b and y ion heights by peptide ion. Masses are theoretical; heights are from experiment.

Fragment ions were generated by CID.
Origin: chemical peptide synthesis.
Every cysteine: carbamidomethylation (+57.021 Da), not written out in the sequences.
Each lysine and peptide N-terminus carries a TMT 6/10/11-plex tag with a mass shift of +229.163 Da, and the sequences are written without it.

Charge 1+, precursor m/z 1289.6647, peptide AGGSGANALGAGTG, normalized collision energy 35
- 415.250/3 = b3
- 475.251/1 = y6
- 502.282/8 = b4
- 559.304/11 = b5
- 630.341/19 = b6
- 744.384/65 = b7
- 788.390/2 = y10
- 815.421/100 = b8
- 928.505/98 = b9
- 932.443/1 = y12
- 985.526/67 = b10
- 989.465/4 = y13
- 1056.564/86 = b11
- 1113.585/33 = b12
- 1214.633/45 = b13

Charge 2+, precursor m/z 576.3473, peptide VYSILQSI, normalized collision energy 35
- 219.134/41 = y2
- 329.239/15 = b1
- 347.193/22 = y3
- 460.277/28 = y4
- 492.302/4 = b2
- 660.393/4 = y6
- 692.418/37 = b4
- 805.502/57 = b5
- 823.456/2 = y7
- 933.561/100 = b6
- 1020.593/4 = b7

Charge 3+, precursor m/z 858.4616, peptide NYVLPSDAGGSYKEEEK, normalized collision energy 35
- 344.213/11 = b1
- 376.276/16 = y1
- 505.318/10 = y2
- 507.276/26 = b2
- 560.834/6 = y5²⁺
- 606.345/52 = b3
- 634.361/11 = y3
- 642.366/7 = y6²⁺
- 685.882/5 = y7²⁺
- 714.393/6 = y8²⁺
- 719.429/63 = b4
- 742.904/9 = y9²⁺
- 763.404/9 = y4
- 778.422/100 = y10²⁺
- 816.482/4 = b5
- 835.935/9 = y11²⁺
- 879.452/7 = y12²⁺
- 903.514/2 = b6
- 905.991/7 = b13²⁺
- 927.978/80 = y13²⁺
- 970.512/15 = b14²⁺
- 984.520/56 = y14²⁺
- 1018.541/41 = b7
- 1034.054/26 = y15²⁺
- 1035.033/8 = b15²⁺
- 1089.578/3 = b8
- 1099.555/16 = b16²⁺
- 1115.586/10 = y16²⁺
- 1120.661/5 = y5
- 1146.599/2 = b9
- 1203.621/4 = b10
- 1283.725/3 = y6
- 1290.653/2 = b11
- 1370.757/2 = y7
- 1427.778/1 = y8
- 1453.716/1 = b12
- 1484.800/2 = y9
- 1555.837/3 = y10
- 1810.974/1 = b13
- 1854.948/5 = y13

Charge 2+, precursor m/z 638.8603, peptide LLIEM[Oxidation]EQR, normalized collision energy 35
- 303.178/100 = y2
- 343.254/40 = b1
- 456.338/40 = b2
- 569.422/40 = b3
- 579.255/40 = y4
- 698.465/60 = b4
- 934.466/40 = y7
- 974.543/60 = b6

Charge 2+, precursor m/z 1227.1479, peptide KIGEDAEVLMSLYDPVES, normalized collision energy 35
- 431.214/3 = y4
- 546.241/1 = y5
- 587.428/4 = b1
- 700.512/1 = b2
- 707.421/22 = b9²⁺
- 709.304/1 = y6
- 772.942/13 = b10²⁺
- 816.458/8 = b11²⁺
- 822.388/1 = y7
- 873.000/5 = b12²⁺
- 886.576/2 = b4
- 909.420/1 = y8
- 954.531/4 = b13²⁺
- 1001.603/14 = b5
- 1012.045/100 = b14²⁺
- 1060.571/2 = b15²⁺
- 1072.640/2 = b6
- 1110.105/4 = b16²⁺
- 1174.627/12 = b17²⁺
- 1201.683/4 = b7
- 1300.751/11 = b8
- 1413.835/10 = b9
- 1544.876/11 = b10
- 1631.908/3 = b11
- 1744.992/3 = b12
- 1908.055/4 = b13